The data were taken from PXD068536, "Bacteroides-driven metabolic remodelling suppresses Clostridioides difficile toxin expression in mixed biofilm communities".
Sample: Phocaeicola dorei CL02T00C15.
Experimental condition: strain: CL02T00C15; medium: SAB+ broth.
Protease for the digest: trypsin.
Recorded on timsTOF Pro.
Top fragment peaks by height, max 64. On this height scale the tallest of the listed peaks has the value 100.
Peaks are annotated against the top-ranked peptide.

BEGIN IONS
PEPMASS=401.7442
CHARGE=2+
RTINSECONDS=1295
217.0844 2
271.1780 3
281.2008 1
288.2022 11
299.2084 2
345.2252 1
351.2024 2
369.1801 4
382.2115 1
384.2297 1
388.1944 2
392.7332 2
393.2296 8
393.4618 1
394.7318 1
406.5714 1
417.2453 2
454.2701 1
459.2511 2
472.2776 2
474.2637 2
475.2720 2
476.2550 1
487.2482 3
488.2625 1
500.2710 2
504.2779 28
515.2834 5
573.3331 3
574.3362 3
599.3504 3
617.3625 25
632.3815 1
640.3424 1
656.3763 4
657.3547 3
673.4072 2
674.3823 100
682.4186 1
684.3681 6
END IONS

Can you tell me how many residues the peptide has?
7 residues long.

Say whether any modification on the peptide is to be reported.
None.

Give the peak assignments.
271.1780  y2-NH3
281.2008  b3-H2O
288.2022  y2
299.2084  b3
392.7332  parent-H2O^2
393.2296  parent-NH3^2
417.2453  y3
487.2482  y4-NH3
504.2779  y4
515.2834  b5
599.3504  y5-H2O
617.3625  y5
656.3763  y6-H2O
657.3547  y6-NH3
674.3823  y6

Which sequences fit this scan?
KGLSELR (very high, 99%)

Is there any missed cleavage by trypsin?
1: after K1.